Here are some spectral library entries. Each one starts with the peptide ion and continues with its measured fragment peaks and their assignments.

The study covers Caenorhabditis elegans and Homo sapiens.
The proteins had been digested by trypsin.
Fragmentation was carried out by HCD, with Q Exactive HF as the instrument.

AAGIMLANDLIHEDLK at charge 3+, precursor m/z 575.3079
> 120.081 = 634
> 129.102 = 318 y(1)-H2O
> 130.087 = 299 y(1)-NH3
> 136.076 = 264
> 143.082 = 391 b(2)
> 143.118 = 999
> 147.113 = 480 y(1)
> 157.134 = 137
> 168.077 = 197
> 169.133 = 90
> 171.113 = 180
> 172.116 = 184
> 175.119 = 152
> 183.149 = 134
> 185.128 = 143
> 187.145 = 368
> 191.118 = 147
> 197.128 = 167
> 199.180 = 95
> 200.103 = 461 b(3)
> 201.123 = 119
> 217.137 = 601
> 219.113 = 135
> 225.123 = 97
> 228.134 = 88
> 229.118 = 100
> 230.077 = 82
> 242.150 = 141 AGI internal
> 242.186 = 82 y(2)-H2O
> 245.132 = 288
> 257.132 = 93
> 260.197 = 481 y(2)
> 285.191 = 296 a(4)
> 299.171 = 97 LAN internal
> 301.115 = 152 AND internal
> 302.153 = 145 GIM internal
> 302.707 = 117
> 309.155 = 144
> 313.187 = 117 b(4)
> 367.235 = 215
> 375.222 = 88 y(3)
> 382.135 = 229 HED internal
> 414.196 = 90 LAND internal
> 455.261 = 105
> 494.236 = 92
> 495.226 = 149
> 504.261 = 110 y(4)
> 505.280 = 239
> 580.303 = 81
> 584.305 = 81 y(10)(2+)
> 608.308 = 114
> 640.383 = 128
> 640.853 = 83 y(11)(2+)
> 641.326 = 441 y(5)
> 664.340 = 90
> 753.425 = 166
> 754.420 = 435
> 755.406 = 93
> 867.493 = 112 y(7)
> 908.407 = 103
> 1022.490 = 84
> 1096.557 = 160 y(9)
> 1167.604 = 279 y(10)
> 1280.685 = 88 y(11)
Confidence: 99%

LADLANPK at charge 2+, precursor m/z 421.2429
> 60.045 = 25
> 70.066 = 163 immonium P
> 72.081 = 268
> 84.045 = 52
> 84.081 = 107 immonium K-NH3
> 86.097 = 999 immonium L/I
> 101.071 = 29
> 102.055 = 48
> 110.072 = 127
> 120.081 = 133
> 129.066 = 35
> 129.102 = 188 y(1)-H2O
> 130.087 = 78 y(1)-NH3
> 136.076 = 156
> 141.102 = 47
> 147.113 = 130 y(1)
> 154.050 = 31
> 157.134 = 232 a(2)
> 158.092 = 25
> 169.097 = 42
> 169.133 = 54
> 171.077 = 27
> 173.129 = 64
> 175.119 = 124
> 185.129 = 98 b(2)
> 186.124 = 26
> 189.087 = 102
> 197.128 = 46
> 201.123 = 73 DL-CO internal
> 215.139 = 43
> 217.082 = 70
> 217.118 = 47
> 218.150 = 74
> 226.155 = 37 y(2)-H2O
> 228.133 = 29
> 229.118 = 56 DL internal
> 239.114 = 42
> 244.166 = 251 y(2)
> 248.161 = 51
> 251.151 = 39
> 252.108 = 25
> 257.160 = 33
> 261.156 = 52
> 274.188 = 38
> 300.156 = 81 b(3)
> 341.185 = 46 y(3)-NH3
> 358.209 = 46 y(3)
> 371.200 = 35
> 386.216 = 56
> 388.230 = 121
> 398.215 = 48
> 429.246 = 31 y(4)
> 501.316 = 163
> 511.295 = 27
> 542.332 = 43 y(5)
> 575.304 = 51
> 583.393 = 24
> 584.396 = 60
> 598.259 = 38
> 644.242 = 27
> 657.355 = 91 y(6)
> 662.257 = 49
> 674.373 = 26
> 728.399 = 69 y(7)
Confidence: 99%

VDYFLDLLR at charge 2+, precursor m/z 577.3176
> 84.045 = 26
> 84.081 = 27
> 86.097 = 443 immonium L/I
> 102.055 = 61
> 104.053 = 70
> 120.081 = 366 immonium F
> 129.103 = 62
> 130.086 = 57
> 136.064 = 26
> 136.076 = 999 immonium Y
> 136.088 = 28
> 147.112 = 107
> 157.134 = 412
> 169.098 = 125
> 169.134 = 46
> 173.128 = 58
> 175.119 = 212 y(1)
> 183.149 = 95
> 185.129 = 148
> 187.108 = 216 a(2)
> 191.118 = 57
> 201.123 = 27 LD-CO internal
> 211.144 = 56
> 215.103 = 270 b(2)
> 217.137 = 32
> 219.113 = 132
> 229.118 = 50 LD internal
> 233.165 = 29
> 246.182 = 155
> 251.101 = 81 DY-CO internal
> 261.091 = 25
> 271.176 = 52 y(2)-NH3
> 279.099 = 82 DY internal
> 283.143 = 210 YF-CO internal
> 288.204 = 42 y(2)
> 302.708 = 36
> 311.140 = 65 YF internal
> 326.170 = 116
> 332.161 = 24
> 332.197 = 132
> 342.202 = 59 LDL internal
> 361.207 = 26
> 376.186 = 58 FLD internal
> 378.167 = 84 b(3)
> 384.261 = 33 y(3)-NH3
> 394.124 = 54
> 401.288 = 271 y(3)
> 403.233 = 52
> 425.219 = 33
> 426.168 = 42 DYF internal
> 516.315 = 207 y(4)
> 524.274 = 27
> 525.271 = 39
> 539.252 = 28 DYFL internal
> 604.262 = 64
> 629.399 = 409 y(5)
> 639.301 = 31
> 640.306 = 38
> 659.332 = 45
> 752.385 = 28
> 776.468 = 292 y(6)
> 849.431 = 48
> 939.532 = 287 y(7)
> 1054.556 = 199 y(8)
Confidence: 99%

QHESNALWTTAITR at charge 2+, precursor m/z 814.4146
> 120.081 = 264
> 129.103 = 262
> 130.087 = 147
> 136.062 = 85
> 136.076 = 161
> 141.103 = 76
> 147.113 = 228
> 157.134 = 276 AL-CO internal
> 158.093 = 78 y(1)-NH3
> 169.098 = 137
> 175.119 = 403 y(1)
> 183.113 = 79
> 183.150 = 96
> 185.092 = 69
> 185.128 = 135 AL internal
> 201.124 = 99
> 213.088 = 89
> 215.138 = 69 IT internal
> 220.119 = 302
> 221.104 = 337
> 223.143 = 66
> 226.119 = 232
> 228.135 = 158
> 242.150 = 228
> 244.167 = 70
> 248.114 = 571 b(2)-H2O
> 249.098 = 999 b(2)-NH3
> 258.145 = 107
> 259.143 = 86 y(2)-NH3
> 266.125 = 215 b(2)
> 267.110 = 113 HE internal
> 276.165 = 133 y(2)
> 297.156 = 137
> 302.720 = 72
> 329.193 = 536
> 350.147 = 66
> 377.157 = 131 b(3)-H2O
> 378.140 = 321 b(3)-NH3
> 395.168 = 214 b(3)
> 460.291 = 96 y(4)
> 465.177 = 96 b(4)-NH3
> 471.262 = 70
> 561.214 = 90
> 561.333 = 140 y(5)
> 579.213 = 246 b(5)-NH3
> 593.300 = 122
> 650.253 = 426 b(6)-NH3
> 662.389 = 281 y(6)
> 739.374 = 141
> 750.385 = 99 y(13)(2+)
> 762.366 = 74 b(7)-H2O
> 763.345 = 99 b(7)-NH3
> 796.414 = 82
> 796.903 = 170
> 805.409 = 663 prec-H2O(2+)
> 847.341 = 67
> 848.468 = 438 y(7)
> 961.544 = 311 y(8)
> 1032.593 = 179 y(9)
> 1141.525 = 103
> 1146.636 = 186 y(10)
> 1233.659 = 495 y(11)
> 1345.710 = 77
> 1362.704 = 659 y(12)
Confidence: 99%